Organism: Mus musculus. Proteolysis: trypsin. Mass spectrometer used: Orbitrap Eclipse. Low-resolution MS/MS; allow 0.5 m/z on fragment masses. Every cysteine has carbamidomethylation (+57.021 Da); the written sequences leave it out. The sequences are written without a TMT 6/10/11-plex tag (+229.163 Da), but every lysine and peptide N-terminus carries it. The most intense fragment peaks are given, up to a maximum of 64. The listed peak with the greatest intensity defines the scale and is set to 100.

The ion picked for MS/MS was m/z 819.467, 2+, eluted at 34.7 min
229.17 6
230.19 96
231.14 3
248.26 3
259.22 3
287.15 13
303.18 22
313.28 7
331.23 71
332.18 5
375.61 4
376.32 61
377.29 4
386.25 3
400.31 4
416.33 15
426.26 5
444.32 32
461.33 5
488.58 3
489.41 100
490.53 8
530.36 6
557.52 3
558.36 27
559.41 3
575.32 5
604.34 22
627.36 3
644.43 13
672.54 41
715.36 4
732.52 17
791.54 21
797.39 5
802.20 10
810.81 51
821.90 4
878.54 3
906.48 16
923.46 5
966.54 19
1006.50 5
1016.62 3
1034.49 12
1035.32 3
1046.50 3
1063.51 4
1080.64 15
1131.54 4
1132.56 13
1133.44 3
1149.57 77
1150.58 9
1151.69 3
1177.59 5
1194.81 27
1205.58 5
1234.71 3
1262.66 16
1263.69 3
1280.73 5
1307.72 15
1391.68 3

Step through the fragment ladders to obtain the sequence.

The neutral mass of the precursor (m/z 819.467, 2+) is 1636.919 Da.

From the C-terminus, the y series, with water plus one proton (19.018) as its origin:
y1 376.32: +357.30 = K(+229.16)
y2 489.41: +113.09 = L/I
y3 604.34: +114.93 = D
y4 732.52: +128.18 = Q
y6 966.54: +234.02 = a mass that would fit A + Y, or F + S, or H + P, or M(+15.99) + S
y7 1080.64: +114.10 = N
y8 1194.81: +114.17 = N
y9 1307.72: +112.91 = L/I
Last y ion to whole peptide (MH+): 330.21 = T with the terminal +229.16

From a start of one proton (1.007), the b ions read from the N-terminal end:
b1 331.23: +330.22 = T with the terminal +229.16
b2 444.32: +113.09 = L/I
b3 558.36: +114.04 = N
b4 672.54: +114.18 = N
b6 906.48: +233.94 = a mass that would fit A + Y, or F + S, or H + P, or M(+15.99) + S
b7 1034.49: +128.01 = Q
b8 1149.57: +115.08 = D
b9 1262.66: +113.09 = L/I
Going from the last b ion to the whole peptide (MH+ minus water): 357.26 = K(+229.16)

These steps get as far as TLNN[233.94 Da]QDLK, leaving the gaps open. L stands for leucine or isoleucine, which have the same mass.

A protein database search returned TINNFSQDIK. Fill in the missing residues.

The gap of 233.94 is FS, calculated 234.100.
Its calculated mass is 1636.919 Da, and the precursor gives 1636.919.

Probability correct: 99%
Fragment matches:
| m/z | ion |
|---|---|
| 303.18 | a1 |
| 331.23 | b1 |
| 376.32 | y1 |
| 377.29 | y1+i |
| 416.33 | a2 |
| 426.26 | b2-18 |
| 444.32 | b2 |
| 489.41 | y2 |
| 490.53 | y2+i |
| 530.36 | a3 |
| 558.36 | b3 |
| 559.41 | b3+i |
| 604.34 | y3 |
| 644.43 | a4 |
| 672.54 | b4 |
| 715.36 | y4-17 |
| 732.52 | y4 |
| 791.54 | a5 |
| 810.81 | p-18(2+) |
| 878.54 | a6 |
| 906.48 | b6 |
| 966.54 | y6 |
| 1016.62 | b7-18 |
| 1034.49 | b7 |
| 1035.32 | b7+i |
| 1063.51 | y7-17 |
| 1080.64 | y7 |
| 1131.54 | b8-18 |
| 1132.56 | b8-17 |
| 1133.44 | b8-17+i |
| 1149.57 | b8 |
| 1150.58 | b8+i |
| 1177.59 | y8-17 |
| 1194.81 | y8 |
| 1234.71 | a9 |
| 1262.66 | b9 |
| 1263.69 | b9+i |
| 1307.72 | y9 |